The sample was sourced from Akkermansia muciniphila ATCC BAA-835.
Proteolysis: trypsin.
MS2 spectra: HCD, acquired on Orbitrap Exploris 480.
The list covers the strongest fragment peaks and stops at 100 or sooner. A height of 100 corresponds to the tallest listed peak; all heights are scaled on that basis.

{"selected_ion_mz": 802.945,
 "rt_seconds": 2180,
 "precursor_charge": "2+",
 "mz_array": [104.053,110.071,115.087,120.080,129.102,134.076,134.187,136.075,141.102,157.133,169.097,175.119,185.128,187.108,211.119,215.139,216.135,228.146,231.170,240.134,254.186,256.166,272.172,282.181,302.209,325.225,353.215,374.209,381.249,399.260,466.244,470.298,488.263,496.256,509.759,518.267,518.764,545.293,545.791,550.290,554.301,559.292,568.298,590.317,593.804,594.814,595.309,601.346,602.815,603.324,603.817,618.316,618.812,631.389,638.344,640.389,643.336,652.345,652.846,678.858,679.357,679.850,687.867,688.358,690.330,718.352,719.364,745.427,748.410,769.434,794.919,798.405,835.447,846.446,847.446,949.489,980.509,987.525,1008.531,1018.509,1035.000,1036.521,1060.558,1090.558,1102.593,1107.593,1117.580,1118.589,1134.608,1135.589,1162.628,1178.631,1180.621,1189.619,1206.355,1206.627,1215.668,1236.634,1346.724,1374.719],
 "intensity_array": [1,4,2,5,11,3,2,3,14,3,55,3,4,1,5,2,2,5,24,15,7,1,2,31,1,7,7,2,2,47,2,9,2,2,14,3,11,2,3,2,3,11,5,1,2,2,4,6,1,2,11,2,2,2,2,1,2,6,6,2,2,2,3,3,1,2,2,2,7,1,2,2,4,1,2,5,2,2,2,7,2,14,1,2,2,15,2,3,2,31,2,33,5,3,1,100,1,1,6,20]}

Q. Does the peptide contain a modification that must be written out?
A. No modification to report.

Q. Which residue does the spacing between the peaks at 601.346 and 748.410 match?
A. Taking the difference yields 147.064, in agreement with phenylalanine (F), residue mass 147.068.

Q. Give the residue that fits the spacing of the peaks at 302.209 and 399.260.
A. A residue mass of 97.053, that of proline (P), matches the observed gap of 97.051.

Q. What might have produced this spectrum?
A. ARPYLFSNSVAPAIV (almost certain, 99%)

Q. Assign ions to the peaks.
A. 120.080 imm(F), 136.075 imm(Y), 141.102 int AP-CO, 157.133 int AI-CO, 169.097 int AP, 185.128 int AI, 187.108 int SV, 211.119 b2-NH3, 228.146 b2, 231.170 y2, 240.134 int APA, 282.181 int PAI, 302.209 y3, 374.209 int PYL, 381.249 y4-H2O, 399.260 y4, 466.244 b8-H2O 2+, 470.298 y5, 488.263 b4, 509.759 b9-H2O 2+, 518.764 b9 2+, 559.292 b10-H2O 2+, 568.298 b10 2+, 594.814 b11-H2O 2+, 595.309 b11-NH3 2+, 601.346 b5, 603.817 b11 2+, 643.336 b12-H2O 2+, 652.345 b12 2+, 652.846 b12 2+ M+1, 678.858 b13-H2O 2+, 679.357 b13-H2O 2+ M+1, 687.867 b13 2+, 748.410 b6, 835.447 b7, 949.489 b8, 1008.531 a9, 1018.509 b9-H2O, 1036.521 b9, 1107.593 a10, 1117.580 b10-H2O, 1118.589 b10-H2O M+1, 1135.589 b10, 1178.631 a11, 1206.627 b11, 1346.724 a13, 1374.719 b13

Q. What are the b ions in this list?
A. b2, b4, b5, b6, b7, b8, b9, b10, b11, b12 and b13.

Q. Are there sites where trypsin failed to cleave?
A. Zero missed sites.

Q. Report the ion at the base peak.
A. m/z 1206.627 corresponds to b11, i.e. the first 11 residues (ARPYLFSNSVA), charge 1+.